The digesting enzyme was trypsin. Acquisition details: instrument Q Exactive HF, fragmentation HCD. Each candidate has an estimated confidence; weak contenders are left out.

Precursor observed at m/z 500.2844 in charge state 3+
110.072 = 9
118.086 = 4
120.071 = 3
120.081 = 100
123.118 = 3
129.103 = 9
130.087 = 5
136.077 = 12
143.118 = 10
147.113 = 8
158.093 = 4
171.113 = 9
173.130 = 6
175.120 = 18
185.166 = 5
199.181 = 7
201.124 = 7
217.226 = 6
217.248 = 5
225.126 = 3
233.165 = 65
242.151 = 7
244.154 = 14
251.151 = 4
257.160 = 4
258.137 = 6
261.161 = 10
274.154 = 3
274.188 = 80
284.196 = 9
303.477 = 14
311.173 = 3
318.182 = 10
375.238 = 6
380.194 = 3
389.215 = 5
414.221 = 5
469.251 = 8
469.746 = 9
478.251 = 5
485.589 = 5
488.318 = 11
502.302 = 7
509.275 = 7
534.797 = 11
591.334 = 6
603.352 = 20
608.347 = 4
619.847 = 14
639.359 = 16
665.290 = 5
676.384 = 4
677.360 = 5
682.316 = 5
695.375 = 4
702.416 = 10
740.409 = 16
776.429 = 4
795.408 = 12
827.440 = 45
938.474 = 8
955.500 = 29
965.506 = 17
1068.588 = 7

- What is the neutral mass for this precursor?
  Applying (m/z − 1.00728) × 3 yields 1497.831 Da.

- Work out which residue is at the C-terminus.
  The residue is arginine (R).

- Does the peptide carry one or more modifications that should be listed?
  Negative.

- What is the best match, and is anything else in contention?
  FLGLLQSTHLDVR
Match confidence: high

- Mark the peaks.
  - 175.12: y1
- 274.19: y2
- 389.22: y3
- 502.30: y4
- 639.36: y5
- 740.41: y6
- 827.44: y7
- 414.22: y7²⁺
- 955.50: y8
- 478.25: y8²⁺
- 1068.59: y9
- 534.80: y9²⁺
- 591.33: y10²⁺
- 619.85: y11²⁺
- 676.38: y12²⁺
- 261.16: b2
- 318.18: b3
- 158.09: y1-NH3
- 257.16: y2-NH3
- 311.17: y5-H2O²⁺
- 938.47: y8-NH3
- 469.25: y8-H2O²⁺
- 469.75: y8-NH3²⁺
- 233.17: a2
- 143.12: internal LG-CO
- 171.11: internal LG
- 242.15: internal LQ
- 251.15: internal HL
- 284.20: internal LGL
- 110.07: immonium H
- 120.08: immonium F
Probable co-eluting peptide: VPTPNVSVVDLTVR, charge 3, m/z 499.29; its peaks: y3 375.24, y4 488.32, b5 509.28, y5 603.35, b7 695.38, y6 702.42